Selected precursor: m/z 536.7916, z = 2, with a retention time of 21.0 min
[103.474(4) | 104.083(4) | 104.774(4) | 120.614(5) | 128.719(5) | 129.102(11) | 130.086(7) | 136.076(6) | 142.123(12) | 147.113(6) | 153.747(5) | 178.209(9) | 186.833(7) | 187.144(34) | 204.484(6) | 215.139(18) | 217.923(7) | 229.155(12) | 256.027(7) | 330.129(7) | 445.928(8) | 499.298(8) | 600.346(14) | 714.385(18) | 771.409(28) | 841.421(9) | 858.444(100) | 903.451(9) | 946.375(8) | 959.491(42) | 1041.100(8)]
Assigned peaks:
m/z 187.144: a2
m/z 215.139: b2
m/z 600.346: y6
m/z 714.385: y7
m/z 771.409: y8
m/z 841.421: y9-NH3
m/z 858.444: y9
m/z 959.491: y10
Top hit: LTSGNALPGSR
Reliability: 99%
Modified residues: none; Molecular formula: C44H77N15O16; Monoisotopic mass: 1071.5673 Da; Error: +1.3 ppm; Explained intensity: 62%; From protein: Transcriptional regulator, GntR family (Fjoh_4138, A5FCC5); Precursor neutral mass: 1071.569 Da

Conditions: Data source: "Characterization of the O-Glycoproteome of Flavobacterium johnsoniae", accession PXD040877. Sampled organism(s): Flavobacterium johnsoniae UW101. Recorded for this sample: strain: UW101; extract: SDS-PAGE gel bands, trypsin digest. The proteins were cleaved with trypsin. The instrument was Orbitrap Fusion Lumos.